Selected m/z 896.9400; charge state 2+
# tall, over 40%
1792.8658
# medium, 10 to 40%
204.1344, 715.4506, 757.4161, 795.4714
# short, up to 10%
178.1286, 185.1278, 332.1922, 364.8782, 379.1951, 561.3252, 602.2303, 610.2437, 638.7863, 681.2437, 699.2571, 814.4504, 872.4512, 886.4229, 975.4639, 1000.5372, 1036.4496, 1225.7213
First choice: IASDENYKDPTNLQGK (highly likely, 90%)
Mods: none | Calculated mass: 1791.8639 Da | Matched intensity: 60% | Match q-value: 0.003 | Species: Homo sapiens | Measured neutral mass: 1791.865 Da | Cleavage: one end was not made by the enzyme | Order not shown by the fragments: I1-A2, S3-Y7, P10-L13, G15-K16
Peak annotations:
y2+ 204.1344
y3+ 332.1922
y7+ 757.4161
y8+ 872.4512
y9+ 1000.5372
b2+ 185.1278
b9+ 1036.4496
p+ 1792.8658

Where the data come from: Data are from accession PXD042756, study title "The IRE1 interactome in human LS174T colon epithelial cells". The sample was prepared from Homo sapiens. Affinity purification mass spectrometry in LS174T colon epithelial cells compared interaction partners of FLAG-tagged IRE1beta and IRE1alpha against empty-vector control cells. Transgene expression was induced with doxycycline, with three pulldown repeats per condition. Sample details: strain: LS174T; material: colon epithelial cell line. The proteins underwent trypsin digestion. The instrument used was Q Exactive. Peaks come from MaxQuant's processed lists, in which most multiply charged fragments are given as 1+.